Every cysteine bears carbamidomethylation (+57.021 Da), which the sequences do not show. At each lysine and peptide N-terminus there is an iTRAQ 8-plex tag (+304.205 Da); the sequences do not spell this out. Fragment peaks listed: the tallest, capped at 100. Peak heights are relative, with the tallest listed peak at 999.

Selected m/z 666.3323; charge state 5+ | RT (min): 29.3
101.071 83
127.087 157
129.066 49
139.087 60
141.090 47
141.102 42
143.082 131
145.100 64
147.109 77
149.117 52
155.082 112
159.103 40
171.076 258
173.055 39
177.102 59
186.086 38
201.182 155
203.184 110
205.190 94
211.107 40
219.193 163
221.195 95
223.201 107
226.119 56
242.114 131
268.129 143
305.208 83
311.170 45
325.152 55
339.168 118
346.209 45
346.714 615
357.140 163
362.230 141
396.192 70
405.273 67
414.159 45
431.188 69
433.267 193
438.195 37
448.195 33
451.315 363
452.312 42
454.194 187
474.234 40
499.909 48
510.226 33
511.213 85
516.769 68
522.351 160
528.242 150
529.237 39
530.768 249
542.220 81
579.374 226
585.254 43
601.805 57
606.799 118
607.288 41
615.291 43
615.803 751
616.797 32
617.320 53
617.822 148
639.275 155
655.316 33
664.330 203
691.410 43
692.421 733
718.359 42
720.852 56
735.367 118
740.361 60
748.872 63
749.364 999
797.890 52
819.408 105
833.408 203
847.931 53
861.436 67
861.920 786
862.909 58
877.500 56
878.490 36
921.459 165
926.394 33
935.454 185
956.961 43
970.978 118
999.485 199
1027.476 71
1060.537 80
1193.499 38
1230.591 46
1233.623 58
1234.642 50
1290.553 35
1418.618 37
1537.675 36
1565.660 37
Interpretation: GAP(ox)GDRGEP(ox)GPP(ox)GPAGFAGPP(ox)GADGQP(ox)GAK (70%)
Measured neutral mass: 3326.625 Da
Marked peaks:
101.071	immonium Q
127.087	int. GP-CO
129.066	int. AG
143.082	int. P(ox)G-CO
155.082	int. GP
171.076	int. P(ox)G
173.055	int. GD
186.086	int. GQ
211.107	int. PP(ox)
226.119	int. GPA
242.114	int. QP(ox)
268.129	int. P(ox)GP
325.152	int. GPP(ox)G
346.714	y4++
357.140	int. AP(ox)GD
362.230	b1
405.273	a2
414.159	int. DGQP(ox)
433.267	b2
438.195	int. P(ox)GPP(ox)G
451.315	y1
454.194	int. PP(ox)GAD
511.213	int. PP(ox)GADG
522.351	y2
530.768	b8++
542.220	int. P(ox)GADGQ
579.374	y3
606.799	b10-H2O++
607.288	b10-NH3++
615.803	b10++
617.320	y10++
655.316	b11-H2O++
664.330	b11++
692.421	y4
718.359	b5
720.852	b12++
740.361	b13-H2O++
749.364	b13++
797.890	b14++
833.408	b15++
861.920	b16++
877.500	y6
935.454	b17++
970.978	b18++
999.485	b19++
1060.537	b8
1230.591	b10
1233.623	y10

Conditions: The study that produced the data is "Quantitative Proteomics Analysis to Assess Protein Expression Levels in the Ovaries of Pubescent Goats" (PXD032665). Organism: Capra hircus. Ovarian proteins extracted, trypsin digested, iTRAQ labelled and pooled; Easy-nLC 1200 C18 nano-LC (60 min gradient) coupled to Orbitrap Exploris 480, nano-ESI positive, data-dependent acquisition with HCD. Recorded for this sample: strain: Anhui white goat; material: ovary; itraq mix: prepubertal and pubertal ovaries. The protein sample was treated with trypsin for digestion.